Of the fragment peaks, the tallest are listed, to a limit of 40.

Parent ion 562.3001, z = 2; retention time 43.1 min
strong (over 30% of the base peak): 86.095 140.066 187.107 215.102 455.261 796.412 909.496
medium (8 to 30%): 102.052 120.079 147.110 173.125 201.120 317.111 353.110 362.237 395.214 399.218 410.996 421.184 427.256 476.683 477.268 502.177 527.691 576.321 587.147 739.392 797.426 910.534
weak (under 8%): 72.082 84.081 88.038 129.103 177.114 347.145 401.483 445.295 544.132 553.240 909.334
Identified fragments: 147.110 [y1 +K], 362.237 [y3 +SK], 477.268 [y4 +D], 576.321 [y5 +V], 739.392 [y6 +Y], 796.412 [y7 +G], 909.496 [y8 +L], 215.102 [b2 +DV], 88.038 [a1], 187.107 [a2], 72.082 [immonium V], 84.081 [immonium K-NH3], 86.095 [immonium L/I]
Top candidate: DVLGYVDSKK
ID confidence: confident
Could also be: -
Chemical formula: C50H82N12O17; Monoisotopic mass: 1122.5921 Da; Error: -5.7 ppm; Intensity explained: 54%; Cleavages seen: 7 of 9; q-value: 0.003; Source protein: Small ribosomal subunit protein eS4 (rps4E, I3R7P7); Organism: Haloferax mediterranei; Residues whose order the peaks leave open: D1-V2, S8-K9

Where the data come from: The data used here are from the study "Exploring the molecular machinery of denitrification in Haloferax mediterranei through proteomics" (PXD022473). Sample origin: Haloferax mediterranei ATCC 33500. Recorded for this sample: strain: R-4 (ATCC 33500); material: membrane fraction (detergent micelles); genotype: wild type; treatment: anaerobic with 50 mM nitrate (denitrifying); time: 6 days anaerobic incubation; medium: 20% salt water with 0.5% yeast extract; extract: Triton X-100 solubilised membrane proteins; method: reversed-phase peptide LC, positive ESI QTOF, Auto MS/MS. The digesting enzyme was trypsin. Tandem mass spectra were obtained by CID.